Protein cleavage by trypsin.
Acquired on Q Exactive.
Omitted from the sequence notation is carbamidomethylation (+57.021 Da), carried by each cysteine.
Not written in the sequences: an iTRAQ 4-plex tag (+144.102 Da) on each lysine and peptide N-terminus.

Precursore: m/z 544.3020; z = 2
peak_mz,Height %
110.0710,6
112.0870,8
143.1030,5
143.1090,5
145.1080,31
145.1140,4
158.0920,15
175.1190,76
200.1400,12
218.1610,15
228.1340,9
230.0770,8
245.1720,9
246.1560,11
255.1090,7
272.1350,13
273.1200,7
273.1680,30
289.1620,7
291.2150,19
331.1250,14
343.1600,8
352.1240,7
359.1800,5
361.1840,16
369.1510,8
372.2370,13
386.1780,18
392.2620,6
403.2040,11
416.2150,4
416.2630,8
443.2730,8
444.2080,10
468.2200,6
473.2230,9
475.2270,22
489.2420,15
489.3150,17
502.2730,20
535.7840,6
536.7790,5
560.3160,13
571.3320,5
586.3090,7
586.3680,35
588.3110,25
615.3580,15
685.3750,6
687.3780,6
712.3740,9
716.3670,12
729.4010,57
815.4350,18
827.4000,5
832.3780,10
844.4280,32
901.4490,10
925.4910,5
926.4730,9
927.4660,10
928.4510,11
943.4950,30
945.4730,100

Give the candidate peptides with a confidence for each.
QVAQNLDR - 99%

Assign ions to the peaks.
{"175.1190": "y1", "716.3670": "y6", "815.4350": "y7", "273.1680": "b1", "372.2370": "b2", "443.2730": "b3", "571.3320": "b4", "685.3750": "b5", "158.0920": "y1-17", "272.1350": "y2-18", "273.1200": "y2-17", "245.1720": "a1", "535.7840": "precursor-17(2+)", "343.1600": "NLD internal", "112.0870": "imm. R-17", "145.1080": "cleaved tag"}

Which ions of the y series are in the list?
y1, y6 and y7.

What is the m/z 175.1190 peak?
The annotation at m/z 175.1190 is y1, which stands for the last residue (R), charge 1+.

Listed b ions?
b1, b2, b3, b4 and b5.

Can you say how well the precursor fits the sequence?
The m/z should be 544.3025 in theory, so the error is -0.8 ppm.